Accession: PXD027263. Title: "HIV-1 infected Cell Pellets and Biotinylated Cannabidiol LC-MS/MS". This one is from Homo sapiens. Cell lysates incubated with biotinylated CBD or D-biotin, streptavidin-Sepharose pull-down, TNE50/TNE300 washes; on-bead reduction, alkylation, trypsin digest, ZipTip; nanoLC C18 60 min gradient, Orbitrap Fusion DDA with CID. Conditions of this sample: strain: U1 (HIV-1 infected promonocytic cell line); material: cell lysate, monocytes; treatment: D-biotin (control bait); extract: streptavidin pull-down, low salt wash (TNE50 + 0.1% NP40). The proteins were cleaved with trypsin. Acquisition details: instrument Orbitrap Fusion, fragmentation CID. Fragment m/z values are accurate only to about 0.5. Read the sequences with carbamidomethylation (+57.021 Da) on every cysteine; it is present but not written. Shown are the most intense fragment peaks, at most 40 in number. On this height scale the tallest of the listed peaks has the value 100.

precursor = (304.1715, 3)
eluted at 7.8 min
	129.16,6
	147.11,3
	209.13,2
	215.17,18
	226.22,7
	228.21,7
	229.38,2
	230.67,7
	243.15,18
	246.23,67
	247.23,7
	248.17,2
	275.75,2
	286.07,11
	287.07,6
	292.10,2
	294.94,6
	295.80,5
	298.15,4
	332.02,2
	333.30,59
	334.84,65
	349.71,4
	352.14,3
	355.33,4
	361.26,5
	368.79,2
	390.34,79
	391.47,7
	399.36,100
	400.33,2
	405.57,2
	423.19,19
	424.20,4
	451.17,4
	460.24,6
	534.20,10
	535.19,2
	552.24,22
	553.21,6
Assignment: IEAHVDVK
Posterior probability: 0.99
Lower-ranked matches: -
Modified residues: none | Formula: C40H67N11O13 | Error: +0.8 ppm | Share of listed intensity explained: 74% | Bonds covered: 6 of 7 | From protein: Small ribosomal subunit protein eS1 (RPS3A, P61247) | Protein positions: 121-128 | Order taken from the database: A3-H4
Assigned peaks: 147.11 [y_1] | 215.17 [a_2] | 243.15 [b_2] | 246.23 [y_2] | 286.07 [a_3] | 333.30 [b_6++] | 334.84 [y_6++] | 361.26 [y_3] | 390.34 [y_7-H2O++] | 399.36 [y_7++] | 451.17 [b_4] | 460.24 [y_4]